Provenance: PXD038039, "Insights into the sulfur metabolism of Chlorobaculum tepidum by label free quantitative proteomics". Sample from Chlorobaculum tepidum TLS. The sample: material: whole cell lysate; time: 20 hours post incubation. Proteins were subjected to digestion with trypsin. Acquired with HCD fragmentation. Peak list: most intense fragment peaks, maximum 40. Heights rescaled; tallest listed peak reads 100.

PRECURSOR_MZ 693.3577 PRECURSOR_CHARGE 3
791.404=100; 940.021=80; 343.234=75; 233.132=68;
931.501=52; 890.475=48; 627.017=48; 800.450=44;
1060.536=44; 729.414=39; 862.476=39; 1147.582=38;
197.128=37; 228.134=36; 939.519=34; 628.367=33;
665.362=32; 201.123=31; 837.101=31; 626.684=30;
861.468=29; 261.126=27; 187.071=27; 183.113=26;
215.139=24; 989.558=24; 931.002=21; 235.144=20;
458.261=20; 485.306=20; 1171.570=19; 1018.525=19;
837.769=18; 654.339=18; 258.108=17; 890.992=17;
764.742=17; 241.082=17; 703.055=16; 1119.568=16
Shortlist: {"SRYGVEVVQEMATGIDPVK": "99%"}
Explained intensity: 38% | Bonds covered: 9 of 18 | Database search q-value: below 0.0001 | Taxon: Chlorobaculum tepidum | Order not shown by the fragments: S1-V7, G14-I15, P17-K19
Peaks accounted for:
791.404=100 "b7"; 940.021=80 "?"; 343.234=75 "y3"; 233.132=68 "?";
931.501=52 "?"; 890.475=48 "b8"; 627.017=48 "?"; 800.450=44 "y8";
1060.536=44 "y10"; 729.414=39 "y7"; 862.476=39 "a8"; 1147.582=38 "b10";
197.128=37 "?"; 228.134=36 "?"; 939.519=34 "?"; 628.367=33 "y6";
665.362=32 "?"; 201.123=31 "?"; 837.101=31 "?"; 626.684=30 "?";
861.468=29 "?"; 261.126=27 "?"; 187.071=27 "?"; 183.113=26 "?";
215.139=24 "?"; 989.558=24 "?"; 931.002=21 "?"; 235.144=20 "?";
458.261=20 "y4"; 485.306=20 "?"; 1171.570=19 "y11-NH3"; 1018.525=19 "b9";
837.769=18 "?"; 654.339=18 "?"; 258.108=17 "?"; 890.992=17 "?";
764.742=17 "?"; 241.082=17 "?"; 703.055=16 "?"; 1119.568=16 "?"